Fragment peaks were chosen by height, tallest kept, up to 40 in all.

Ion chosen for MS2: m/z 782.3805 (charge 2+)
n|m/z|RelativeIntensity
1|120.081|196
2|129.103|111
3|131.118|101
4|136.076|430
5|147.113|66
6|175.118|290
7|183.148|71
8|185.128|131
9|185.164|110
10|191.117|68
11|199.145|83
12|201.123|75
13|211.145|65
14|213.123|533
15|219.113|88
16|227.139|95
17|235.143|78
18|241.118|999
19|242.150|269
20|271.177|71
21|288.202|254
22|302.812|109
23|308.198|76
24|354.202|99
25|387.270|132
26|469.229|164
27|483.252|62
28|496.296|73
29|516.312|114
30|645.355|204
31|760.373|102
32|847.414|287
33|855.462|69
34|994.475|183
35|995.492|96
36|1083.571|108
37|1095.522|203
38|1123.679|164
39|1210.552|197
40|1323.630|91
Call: [Delta:H(2)C(2)]-VDLDTFSDEEVLR
Probability correct: 85%
Precursor error: +0.0 ppm
Bonds covered: 11 of 12
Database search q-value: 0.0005
From protein: DNA-directed RNA polymerase subunit beta (rpoB, B4EYU9)
Residues: 1159-1171
Species: Proteus mirabilis
Precursor neutral mass: 1562.746 Da
Interpreted peaks:
120.08 immonium F
175.12 y1
213.12 a2
241.12 b2
271.18 y2-NH3
288.20 y2
354.20 b3
387.27 y3
469.23 b4
516.31 y4
645.36 y5
760.37 y6
847.41 y7
994.48 y8
1095.52 y9
1210.55 y10
1323.63 y11

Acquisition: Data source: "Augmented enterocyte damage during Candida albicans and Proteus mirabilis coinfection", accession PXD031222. The study's record names Candida albicans and Proteus mirabilis HI4320. Sample details: strain: HI4320; medium: KBM cell culture medium; treatment: none (unconditioned medium); time: 5 h. enzyme=trypsin. The mass spectrometer used for acquisition was Q Exactive HF.